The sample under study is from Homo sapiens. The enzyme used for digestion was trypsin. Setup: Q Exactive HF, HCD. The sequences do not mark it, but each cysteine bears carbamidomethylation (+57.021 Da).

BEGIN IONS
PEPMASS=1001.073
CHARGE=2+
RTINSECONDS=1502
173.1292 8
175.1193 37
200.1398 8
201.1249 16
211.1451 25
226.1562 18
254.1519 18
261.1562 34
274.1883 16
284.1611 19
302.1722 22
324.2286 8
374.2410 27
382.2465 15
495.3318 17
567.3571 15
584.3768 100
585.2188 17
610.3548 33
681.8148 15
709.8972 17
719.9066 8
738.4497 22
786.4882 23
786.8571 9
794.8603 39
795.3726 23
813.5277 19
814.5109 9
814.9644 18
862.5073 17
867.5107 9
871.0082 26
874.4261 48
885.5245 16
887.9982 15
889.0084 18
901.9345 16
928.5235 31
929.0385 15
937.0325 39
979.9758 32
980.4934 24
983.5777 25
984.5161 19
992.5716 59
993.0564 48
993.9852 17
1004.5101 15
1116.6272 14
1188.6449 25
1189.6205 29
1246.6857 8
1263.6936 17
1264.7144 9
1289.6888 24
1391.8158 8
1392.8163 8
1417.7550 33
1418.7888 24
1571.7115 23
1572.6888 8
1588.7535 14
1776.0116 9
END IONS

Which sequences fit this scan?
KPGVIDKFTSDTKPIINK [confident]

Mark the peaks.
y2+ +NK at 261.16, y3+ +I at 374.24, y5+ +PI at 584.38, y7+ +TK at 813.53, y10+ +TSD at 1116.63, y11+ +F at 1263.69, y12+ +K at 1391.82, y16+ at 1776.01, y17++ +P at 937.03, b2+ +KP at 226.16, b4+ +GV at 382.25, b5+ +I at 495.33, b6+ +D at 610.35, b7+ +K at 738.45, b8+ +F at 885.52, b11+ +TSD at 1188.64, b12+ +T at 1289.69, b13+ +K at 1417.76, b16++ +PII at 871.01, y5-NH3+ at 567.36, y11-NH3+ at 1246.69, y17-NH3++ at 928.52, b8-H2O+ at 867.51, precursor-NH3++ at 992.57, internal PI at 211.15, internal PGV at 254.15, internal PII at 324.23, y12+ isotope at 1392.82

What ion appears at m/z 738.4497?
m/z 738.4497 represents b7+, namely the first 7 residues (KPGVIDK), charge 1+.

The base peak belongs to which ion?
It is y5+ at m/z 584.3768: the last 5 residues (PIINK), charge 1+.